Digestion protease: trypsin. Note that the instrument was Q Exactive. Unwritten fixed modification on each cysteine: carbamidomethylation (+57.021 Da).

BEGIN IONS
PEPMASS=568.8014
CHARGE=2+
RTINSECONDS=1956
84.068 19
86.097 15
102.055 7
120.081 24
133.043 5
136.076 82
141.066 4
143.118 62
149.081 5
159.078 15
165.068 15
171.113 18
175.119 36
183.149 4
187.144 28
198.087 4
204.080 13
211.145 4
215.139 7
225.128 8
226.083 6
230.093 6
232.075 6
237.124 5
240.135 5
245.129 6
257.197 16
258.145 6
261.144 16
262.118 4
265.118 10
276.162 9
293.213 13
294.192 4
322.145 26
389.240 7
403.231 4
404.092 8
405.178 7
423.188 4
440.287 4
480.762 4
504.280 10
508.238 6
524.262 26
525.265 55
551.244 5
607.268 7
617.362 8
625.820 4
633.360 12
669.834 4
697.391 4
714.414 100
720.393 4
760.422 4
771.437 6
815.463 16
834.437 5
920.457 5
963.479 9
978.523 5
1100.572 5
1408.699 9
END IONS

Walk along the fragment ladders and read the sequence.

The 2+ precursor at m/z 568.8014 corresponds to a neutral mass of 1135.588 Da.

We read the y series from the C-terminus, starting from water plus a proton (19.018):
y1 175.119: +156.101 = R
y3 403.231: +228.112 = a gap that could be D + L/I, or E + V, or M + P
y4 504.280: +101.049 = T
y5 617.362: +113.082 = L/I
y6 714.414: +97.052 = P
y7 815.463: +101.049 = T
y8 978.523: +163.060 = Y
How far from the last y ion to MH+? 158.07 = a gap that could be A + S, or G + T

Here is the b series, read from the N-terminus and starting from a proton (1.007):
b2 159.078: +158.071 = a gap that could be A + S, or G + T
b4 423.188: +264.110 = a gap that could be T + Y

Together the steps give [158.071]YTPLT[228.112]R, with each open stretch written as its mass. Any L could be I.

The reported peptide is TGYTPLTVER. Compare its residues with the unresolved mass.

- TG: calculated 158.069, observed 158.071
- VE: calculated 228.111, observed 228.112
Peptide mass: 1135.587 Da (calculated).

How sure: 99%
Fragment matches:
y6	714.414
Y immonium	136.076
y1	175.119
y7	815.463
b2	159.078
L/I immonium	86.097
y4	504.280
y5	617.362
E immonium	102.055
b4-H2O	405.178
y8	978.523
y8-H2O^2	480.762
b4	423.188
b2-H2O	141.066
y6-NH3	697.391
y3	403.231